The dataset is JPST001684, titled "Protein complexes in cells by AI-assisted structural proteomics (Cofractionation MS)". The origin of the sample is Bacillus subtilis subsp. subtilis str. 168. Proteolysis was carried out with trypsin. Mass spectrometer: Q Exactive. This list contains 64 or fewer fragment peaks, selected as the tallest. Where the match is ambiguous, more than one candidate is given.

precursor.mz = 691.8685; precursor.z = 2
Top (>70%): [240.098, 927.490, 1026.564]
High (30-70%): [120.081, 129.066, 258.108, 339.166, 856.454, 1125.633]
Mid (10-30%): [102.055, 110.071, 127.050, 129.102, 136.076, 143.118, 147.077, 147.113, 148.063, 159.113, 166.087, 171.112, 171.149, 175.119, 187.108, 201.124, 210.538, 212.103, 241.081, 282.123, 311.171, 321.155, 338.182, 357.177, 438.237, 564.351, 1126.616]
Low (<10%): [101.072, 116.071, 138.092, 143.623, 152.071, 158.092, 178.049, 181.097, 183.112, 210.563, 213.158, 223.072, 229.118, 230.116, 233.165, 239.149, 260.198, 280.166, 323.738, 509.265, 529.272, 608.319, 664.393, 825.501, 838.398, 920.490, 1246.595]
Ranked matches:
- EQVVAYELLYR (confidence 0.99)
Modifications: none; Elemental formula: C64H99N15O19; Precursor mass error: -1.2 ppm; Explained intensity: 59%; Backbone bonds with an ion: 7 of 10; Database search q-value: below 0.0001; Species: Bacillus subtilis; Order taken from the database: E1-Q2, Y6-E7
Peak identities: y1 (175.119), y2 (338.182), y4 (564.351), y6 (856.454), y7 (927.490), y8 (1026.564), y9 (1125.633), b2 (258.108), b3 (357.177), y1-NH3 (158.092), y2-NH3 (321.155), b2-H2O (240.098), b2-NH3 (241.081), b3-H2O (339.166), b4-H2O (438.237), a1 (102.055), a2 (230.116), internal VA-CO (143.118), internal VA (171.112), imm(Q) (101.072), imm(Y) (136.076)